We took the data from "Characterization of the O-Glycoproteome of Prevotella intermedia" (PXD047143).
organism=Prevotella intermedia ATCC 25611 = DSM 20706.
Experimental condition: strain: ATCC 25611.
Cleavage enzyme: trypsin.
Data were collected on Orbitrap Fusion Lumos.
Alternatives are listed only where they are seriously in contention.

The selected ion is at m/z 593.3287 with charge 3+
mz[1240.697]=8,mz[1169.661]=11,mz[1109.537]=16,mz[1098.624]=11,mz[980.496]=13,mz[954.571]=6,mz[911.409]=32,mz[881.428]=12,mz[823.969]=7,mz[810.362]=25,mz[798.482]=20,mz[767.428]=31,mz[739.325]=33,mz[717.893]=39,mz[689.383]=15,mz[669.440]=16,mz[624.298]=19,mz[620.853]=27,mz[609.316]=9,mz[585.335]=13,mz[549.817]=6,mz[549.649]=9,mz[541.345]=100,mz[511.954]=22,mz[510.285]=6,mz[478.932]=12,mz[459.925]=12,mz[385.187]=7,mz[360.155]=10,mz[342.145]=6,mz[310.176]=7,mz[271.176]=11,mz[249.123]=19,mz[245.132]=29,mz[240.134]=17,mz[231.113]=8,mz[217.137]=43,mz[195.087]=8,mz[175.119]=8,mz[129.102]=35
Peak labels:
541.345 → y5
217.137 → a2
717.893 → y15(2+)
767.428 → y16(2+)
245.132 → b2
620.853 → y13(2+)
511.954 → y16(3+)
798.482 → y7
1109.537 → b12
669.440 → y6
689.383 → y14(2+)
585.335 → y12(2+)
980.496 → b11
881.428 → b10
478.932 → y15(3+)
1098.624 → y11
1169.661 → y12
271.176 → y5(2+)
609.316 → b6
549.649 → y17(3+)
175.119 → y1
1240.697 → y13
195.087 → internal-GH
823.969 → y17(2+)
954.571 → y9
549.817 → y11(2+)
Ranking:
1. MLVGHAAGSGVEKPVAVR (firm, 99%)
Modified residues: none
Chemical formula: C77H132N24O22S
Calculated monoisotopic mass: 1776.9669 Da
Explained intensity: 68%
Bond coverage: 13 of 17
Observed mass: 1776.964 Da
Likely interfering peptide: EFTADGQEYK (2+), giving y2 310.176, y5 624.298, y6 739.325, y7 810.362, y8 911.409